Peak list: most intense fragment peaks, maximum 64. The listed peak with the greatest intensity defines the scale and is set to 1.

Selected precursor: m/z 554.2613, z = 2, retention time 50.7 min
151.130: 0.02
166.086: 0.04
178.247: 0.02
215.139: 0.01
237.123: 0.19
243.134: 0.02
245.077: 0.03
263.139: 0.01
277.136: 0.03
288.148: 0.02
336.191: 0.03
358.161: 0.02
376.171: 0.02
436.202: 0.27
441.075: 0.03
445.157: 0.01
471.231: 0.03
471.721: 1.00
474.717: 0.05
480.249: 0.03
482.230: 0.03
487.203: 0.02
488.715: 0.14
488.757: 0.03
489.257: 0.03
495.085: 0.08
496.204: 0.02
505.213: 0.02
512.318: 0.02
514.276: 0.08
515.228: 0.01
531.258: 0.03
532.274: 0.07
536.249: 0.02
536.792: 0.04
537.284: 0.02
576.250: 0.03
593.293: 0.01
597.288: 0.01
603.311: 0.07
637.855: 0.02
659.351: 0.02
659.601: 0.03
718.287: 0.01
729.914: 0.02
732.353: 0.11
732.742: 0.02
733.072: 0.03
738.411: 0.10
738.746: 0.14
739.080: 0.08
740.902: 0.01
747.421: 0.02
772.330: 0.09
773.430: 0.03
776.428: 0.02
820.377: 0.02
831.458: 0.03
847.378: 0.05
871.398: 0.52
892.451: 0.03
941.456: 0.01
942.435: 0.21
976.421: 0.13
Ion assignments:
243.134 → y2-H2O
288.148 → b2
358.161 → y3-H2O
376.171 → y3
487.203 → y4-H2O
488.715 → b8++
505.213 → y4
532.274 → b4
576.250 → y5
603.311 → b5
732.353 → b6
820.377 → y7
847.378 → b7
976.421 → b8
Best hit: MRMLAEDEL (confident)
Mods: none; Precursor error: -1.8 ppm; Matched intensity: 17%; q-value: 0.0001; Neutral mass: 1106.508 Da
Another precursor seems to contribute: M(ox)PAAQEGAVAF (2+, m/z 554.26): y1 166.086, y2 237.123, y3 336.191, b5 515.228, y6 593.293, b8 772.330, b9 871.398, b10 942.435

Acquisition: Sampled organism(s): Homo sapiens. The peptides under study were measured in the absence of a protease digestion step. Fragmented by CID.